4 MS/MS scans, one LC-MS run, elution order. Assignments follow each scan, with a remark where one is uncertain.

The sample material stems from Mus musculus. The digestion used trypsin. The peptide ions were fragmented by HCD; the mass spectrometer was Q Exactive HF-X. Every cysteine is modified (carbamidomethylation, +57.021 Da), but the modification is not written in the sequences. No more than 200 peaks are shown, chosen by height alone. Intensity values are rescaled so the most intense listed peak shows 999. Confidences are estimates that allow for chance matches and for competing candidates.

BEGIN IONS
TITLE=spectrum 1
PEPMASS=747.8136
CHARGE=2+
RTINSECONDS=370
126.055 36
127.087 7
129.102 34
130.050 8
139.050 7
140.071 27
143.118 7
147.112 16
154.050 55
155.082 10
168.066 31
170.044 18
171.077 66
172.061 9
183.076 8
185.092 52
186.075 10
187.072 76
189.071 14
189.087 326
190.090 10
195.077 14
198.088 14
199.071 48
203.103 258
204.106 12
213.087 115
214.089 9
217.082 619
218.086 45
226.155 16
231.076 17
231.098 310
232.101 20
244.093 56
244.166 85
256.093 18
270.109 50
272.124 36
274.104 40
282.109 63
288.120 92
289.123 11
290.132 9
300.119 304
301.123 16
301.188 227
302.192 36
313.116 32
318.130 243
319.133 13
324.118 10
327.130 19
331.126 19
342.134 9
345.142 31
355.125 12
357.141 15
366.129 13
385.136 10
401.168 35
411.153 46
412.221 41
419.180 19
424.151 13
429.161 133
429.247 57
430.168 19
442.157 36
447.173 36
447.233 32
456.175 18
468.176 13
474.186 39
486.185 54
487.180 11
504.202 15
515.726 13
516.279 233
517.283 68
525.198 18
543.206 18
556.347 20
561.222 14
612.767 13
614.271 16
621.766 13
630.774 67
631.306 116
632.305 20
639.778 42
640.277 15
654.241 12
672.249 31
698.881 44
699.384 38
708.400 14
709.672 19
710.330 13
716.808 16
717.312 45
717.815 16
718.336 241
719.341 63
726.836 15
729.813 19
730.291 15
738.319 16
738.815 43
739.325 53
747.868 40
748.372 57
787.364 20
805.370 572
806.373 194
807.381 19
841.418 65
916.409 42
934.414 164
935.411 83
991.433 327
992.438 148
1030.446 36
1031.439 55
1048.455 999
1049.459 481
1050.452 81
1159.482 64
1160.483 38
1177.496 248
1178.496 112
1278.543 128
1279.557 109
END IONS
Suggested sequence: SETEGGESSDSQGPK
Confidence in the match: 99%
Alternative assignments: none found
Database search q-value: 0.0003
From protein: ATP-dependent RNA helicase DDX4 (Ddx4, Q61496)
Location: 202-216
Annotation:
* 1048.46 = y11
* 217.08 = b2
* 805.37 = y8
* 1049.46 = y11 13C
* 991.43 = y10
* 189.09 = a2
* 231.10 = internal-ET
* 300.12 = b3-H2O
* 203.10 = internal-ET-CO
* 1177.50 = y12
* 318.13 = b3
* 718.34 = y7
* 516.28 = y5
* 301.19 = y3
* 806.37 = y8 13C
* 934.41 = y9
* 992.44 = y10 13C
* 429.16 = b4-H2O
* 1278.54 = y13
* 631.31 = y6
* 213.09 = internal-ET-H2O
* 1178.50 = y12 13C
* 1279.56 = y13 13C
* 288.12 = internal-TEG
* 244.17 = y2
* 935.41 = y9 13C
* 187.07 = internal-EG
* 517.28 = y5 13C
* 630.77 = y13-H2O 2+
* 1159.48 = y12-H2O
* 719.34 = y7 13C
* 429.25 = y4
* 244.09 = internal-EGG
* 1031.44 = y11-NH3
* 486.19 = b5-H2O
* 270.11 = internal-TEG-H2O
* 199.07 = b2-H2O
* 218.09 = b2 13C
* 738.82 = prec-H2O 2+
* 639.78 = y13 2+
* 916.41 = y9-H2O
* 412.22 = y4-NH3
* 274.10 = internal-GES
* 1160.48 = y12-H2O 13C
* 447.17 = b4
* 1030.45 = y11-H2O
* 302.19 = y3 13C
* 129.10 = y1-H2O
* 313.12 = internal-DSQ-H2O
* 672.25 = b7-H2O
* 345.14 = internal-TEGG
* 632.31 = y6 13C
* 232.10 = internal-ET 13C
* 787.36 = y8-H2O
* 419.18 = a4
* 430.17 = b4-H2O 13C
* 331.13 = internal-DSQ
* 807.38 = y8 13C2
* 543.21 = b6-H2O
* 256.09 = internal-GES-H2O
* 301.12 = b3-H2O 13C
* 147.11 = y1
* 226.16 = y2-H2O
* 640.28 = y13 2+ 13C
* 561.22 = b6
* 319.13 = b3 13C
* 515.73 = y11-H2O 2+
* 204.11 = internal-ET-CO 13C
* 289.12 = internal-TEG 13C
* 155.08 = internal-GP
* 190.09 = a2 13C
* 290.13 = a3
* 214.09 = internal-ET-H2O 13C
* 127.09 = internal-GP-CO

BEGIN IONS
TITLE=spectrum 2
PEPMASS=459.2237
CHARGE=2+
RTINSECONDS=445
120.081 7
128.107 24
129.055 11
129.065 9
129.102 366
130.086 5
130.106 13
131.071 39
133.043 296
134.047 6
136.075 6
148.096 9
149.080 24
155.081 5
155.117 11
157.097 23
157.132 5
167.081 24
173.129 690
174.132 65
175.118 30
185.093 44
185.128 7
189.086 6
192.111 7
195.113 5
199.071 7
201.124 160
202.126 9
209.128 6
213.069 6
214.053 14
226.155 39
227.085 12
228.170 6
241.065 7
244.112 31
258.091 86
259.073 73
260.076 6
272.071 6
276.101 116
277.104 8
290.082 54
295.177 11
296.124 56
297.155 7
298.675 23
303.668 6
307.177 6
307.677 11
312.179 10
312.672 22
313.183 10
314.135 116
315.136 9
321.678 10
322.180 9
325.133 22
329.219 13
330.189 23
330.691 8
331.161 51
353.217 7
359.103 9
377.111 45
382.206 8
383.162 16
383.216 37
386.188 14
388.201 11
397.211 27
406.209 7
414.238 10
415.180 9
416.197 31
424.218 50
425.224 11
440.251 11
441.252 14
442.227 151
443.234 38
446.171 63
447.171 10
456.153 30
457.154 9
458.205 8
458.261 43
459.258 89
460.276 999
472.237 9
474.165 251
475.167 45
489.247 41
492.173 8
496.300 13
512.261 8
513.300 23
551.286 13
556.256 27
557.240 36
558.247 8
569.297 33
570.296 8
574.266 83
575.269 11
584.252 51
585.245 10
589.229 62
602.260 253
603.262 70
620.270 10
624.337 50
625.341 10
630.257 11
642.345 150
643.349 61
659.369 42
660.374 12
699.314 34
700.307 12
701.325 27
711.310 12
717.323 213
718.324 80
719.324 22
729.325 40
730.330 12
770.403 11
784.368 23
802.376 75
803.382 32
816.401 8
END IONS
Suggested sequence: no reliable match

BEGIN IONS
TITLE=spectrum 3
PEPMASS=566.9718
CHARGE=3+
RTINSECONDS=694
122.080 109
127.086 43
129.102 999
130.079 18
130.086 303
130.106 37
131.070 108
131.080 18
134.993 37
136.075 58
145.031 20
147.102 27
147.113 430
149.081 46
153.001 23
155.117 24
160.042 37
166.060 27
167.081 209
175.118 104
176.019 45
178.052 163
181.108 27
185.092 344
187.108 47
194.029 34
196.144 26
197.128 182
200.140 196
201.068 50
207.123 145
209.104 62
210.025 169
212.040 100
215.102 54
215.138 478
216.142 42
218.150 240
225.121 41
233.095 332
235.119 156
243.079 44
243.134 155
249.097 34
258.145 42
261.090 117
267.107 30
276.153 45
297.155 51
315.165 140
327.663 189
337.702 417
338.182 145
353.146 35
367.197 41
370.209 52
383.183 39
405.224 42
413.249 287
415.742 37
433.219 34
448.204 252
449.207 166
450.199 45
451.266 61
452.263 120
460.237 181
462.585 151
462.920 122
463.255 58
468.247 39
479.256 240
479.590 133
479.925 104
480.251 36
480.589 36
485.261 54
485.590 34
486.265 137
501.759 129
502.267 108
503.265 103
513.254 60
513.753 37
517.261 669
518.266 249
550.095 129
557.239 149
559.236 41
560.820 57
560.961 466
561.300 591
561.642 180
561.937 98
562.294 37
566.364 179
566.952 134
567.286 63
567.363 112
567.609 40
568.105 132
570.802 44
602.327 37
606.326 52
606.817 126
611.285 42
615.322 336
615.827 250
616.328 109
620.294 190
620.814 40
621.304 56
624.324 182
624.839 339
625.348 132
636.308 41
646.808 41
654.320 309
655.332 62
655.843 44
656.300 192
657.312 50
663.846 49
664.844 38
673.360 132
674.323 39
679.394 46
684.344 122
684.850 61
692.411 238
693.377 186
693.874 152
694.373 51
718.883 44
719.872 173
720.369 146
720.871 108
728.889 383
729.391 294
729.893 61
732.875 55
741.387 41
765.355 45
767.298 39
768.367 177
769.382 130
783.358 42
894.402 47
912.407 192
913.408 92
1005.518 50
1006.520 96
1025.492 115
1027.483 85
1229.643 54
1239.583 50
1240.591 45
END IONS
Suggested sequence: ELAHQIRGDLNPHAK
Confidence in the match: 99%
Alternative assignments: none found
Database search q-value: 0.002
From protein: Endoribonuclease Dicer (Dicer1, Q8R418)
Location: 80-94
Annotation:
* 129.10 = y1-H2O
* 561.30 = prec-NH3 3+
* 215.14 = a2
* 560.96 = prec-H2O 3+
* 147.11 = y1
* 728.89 = y13 2+
* 624.84 = y11 2+
* 615.32 = b11-H2O 2+
* 130.09 = y1-NH3
* 729.39 = y13 2+ 13C
* 615.83 = b11-H2O 2+ 13C
* 218.15 = y2
* 200.14 = y2-H2O
* 693.38 = y12 2+
* 624.32 = b11 2+
* 243.13 = b2
* 693.87 = y12 2+ 13C
* 462.59 = y12 3+
* 338.18 = y3-NH3
* 486.27 = y13 3+
* 501.76 = b9-H2O 2+
* 462.92 = y12 3+ 13C
* 452.26 = y4
* 616.33 = b11-H2O 2+ 13C2
* 729.89 = y13 2+ 13C2
* 463.26 = y12 3+ 13C2
* 560.82 = y10 2+
* 732.88 = b13-NH3 2+
* 1229.64 = b11-H2O
* 694.37 = y12 2+ 13C2
* 663.85 = b12-H2O 2+
* 679.39 = y6
* 216.14 = a2 13C
* 741.39 = b13 2+
* 225.12 = b2-H2O
* 415.74 = b7-H2O 2+
* 130.11 = y1-H2O 13C
* 433.22 = b4-H2O
Another precursor seems to contribute: EMAKDVIEEHGPSEK (3+, m/z 566.94): b2 261.09, y2 276.15, y4 460.24, y5 517.26, y6 654.32, b6 674.32, y7 783.36, y8 912.41, y9 1025.49, y11 1239.58

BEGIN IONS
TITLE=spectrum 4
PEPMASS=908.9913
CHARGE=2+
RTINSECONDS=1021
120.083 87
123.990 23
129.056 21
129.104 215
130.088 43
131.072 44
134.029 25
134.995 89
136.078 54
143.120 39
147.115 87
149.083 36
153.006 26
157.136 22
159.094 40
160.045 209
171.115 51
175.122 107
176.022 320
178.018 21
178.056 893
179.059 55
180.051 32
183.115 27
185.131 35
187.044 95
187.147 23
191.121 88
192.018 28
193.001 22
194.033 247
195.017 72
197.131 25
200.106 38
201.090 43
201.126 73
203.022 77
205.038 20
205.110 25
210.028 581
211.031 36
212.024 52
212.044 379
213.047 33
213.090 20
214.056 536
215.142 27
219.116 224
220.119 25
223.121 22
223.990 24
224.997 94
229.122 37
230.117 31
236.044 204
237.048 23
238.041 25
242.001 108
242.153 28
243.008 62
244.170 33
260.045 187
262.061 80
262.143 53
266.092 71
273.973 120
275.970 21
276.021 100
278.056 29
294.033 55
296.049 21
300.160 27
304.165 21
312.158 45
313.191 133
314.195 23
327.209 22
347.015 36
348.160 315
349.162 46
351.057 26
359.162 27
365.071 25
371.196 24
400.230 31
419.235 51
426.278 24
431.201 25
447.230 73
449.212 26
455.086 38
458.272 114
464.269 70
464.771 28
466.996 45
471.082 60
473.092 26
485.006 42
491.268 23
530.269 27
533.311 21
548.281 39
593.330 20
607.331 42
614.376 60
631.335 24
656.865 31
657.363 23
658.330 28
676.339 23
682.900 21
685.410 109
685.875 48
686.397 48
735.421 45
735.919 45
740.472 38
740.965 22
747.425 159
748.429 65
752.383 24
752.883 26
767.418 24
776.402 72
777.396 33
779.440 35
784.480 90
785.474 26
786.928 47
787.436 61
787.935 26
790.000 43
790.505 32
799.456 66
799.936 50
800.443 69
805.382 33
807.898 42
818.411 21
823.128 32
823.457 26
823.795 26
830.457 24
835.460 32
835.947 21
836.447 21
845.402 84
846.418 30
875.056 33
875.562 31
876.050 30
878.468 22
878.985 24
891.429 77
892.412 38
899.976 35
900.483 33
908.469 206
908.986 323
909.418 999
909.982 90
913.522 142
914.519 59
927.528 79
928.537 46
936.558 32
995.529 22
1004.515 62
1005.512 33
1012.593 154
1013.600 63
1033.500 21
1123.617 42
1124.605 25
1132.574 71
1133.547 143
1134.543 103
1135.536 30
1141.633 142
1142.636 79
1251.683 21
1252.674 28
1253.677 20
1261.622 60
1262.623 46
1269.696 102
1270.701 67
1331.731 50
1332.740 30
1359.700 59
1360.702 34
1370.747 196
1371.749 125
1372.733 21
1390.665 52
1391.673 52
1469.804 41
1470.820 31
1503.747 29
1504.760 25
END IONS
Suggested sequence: no confident match